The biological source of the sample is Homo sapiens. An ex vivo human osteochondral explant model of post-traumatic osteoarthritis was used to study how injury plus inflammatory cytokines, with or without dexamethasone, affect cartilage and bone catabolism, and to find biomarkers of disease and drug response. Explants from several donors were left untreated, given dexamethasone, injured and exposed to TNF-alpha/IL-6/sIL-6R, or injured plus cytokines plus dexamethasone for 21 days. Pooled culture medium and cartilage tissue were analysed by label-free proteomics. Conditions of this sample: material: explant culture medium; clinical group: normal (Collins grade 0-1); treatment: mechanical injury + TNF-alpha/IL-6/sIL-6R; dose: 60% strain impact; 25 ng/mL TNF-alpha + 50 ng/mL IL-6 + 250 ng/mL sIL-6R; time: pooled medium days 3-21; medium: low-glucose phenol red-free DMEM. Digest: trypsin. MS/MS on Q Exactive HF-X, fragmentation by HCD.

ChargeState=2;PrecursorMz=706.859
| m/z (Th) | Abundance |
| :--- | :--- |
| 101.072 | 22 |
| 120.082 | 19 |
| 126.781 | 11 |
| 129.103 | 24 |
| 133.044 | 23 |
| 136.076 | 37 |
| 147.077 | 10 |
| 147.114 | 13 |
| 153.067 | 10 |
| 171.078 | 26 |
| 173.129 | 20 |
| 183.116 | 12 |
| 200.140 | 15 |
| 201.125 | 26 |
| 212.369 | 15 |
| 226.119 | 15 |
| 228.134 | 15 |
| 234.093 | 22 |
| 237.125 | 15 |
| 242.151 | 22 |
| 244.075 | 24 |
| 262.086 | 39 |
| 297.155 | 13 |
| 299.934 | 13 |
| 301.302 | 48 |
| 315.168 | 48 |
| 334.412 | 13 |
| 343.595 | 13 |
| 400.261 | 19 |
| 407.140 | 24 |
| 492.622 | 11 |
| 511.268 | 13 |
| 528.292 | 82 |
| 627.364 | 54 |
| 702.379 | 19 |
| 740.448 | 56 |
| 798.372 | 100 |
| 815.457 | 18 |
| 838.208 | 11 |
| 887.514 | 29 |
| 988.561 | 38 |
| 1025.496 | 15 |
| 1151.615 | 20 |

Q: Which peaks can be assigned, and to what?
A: 528.29 is y4, 627.36 is y5 +V, 740.45 is y6 +I, 887.51 is y7 +F, 988.56 is y8 +T, 1151.62 is y9 +Y, 262.09 is b2 +C[Carbamidomethyl]T, 511.27 is y4-17, 244.08 is b2-18, 407.14 is b3-18, 133.04 is a1, 234.09 is a2, 226.12 is internal PQ, 101.07 is Q immonium, 120.08 is F immonium, 136.08 is Y immonium

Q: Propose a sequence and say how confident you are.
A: C[Carbamidomethyl]TYTFIVPQQR 0.99

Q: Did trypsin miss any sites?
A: It has none.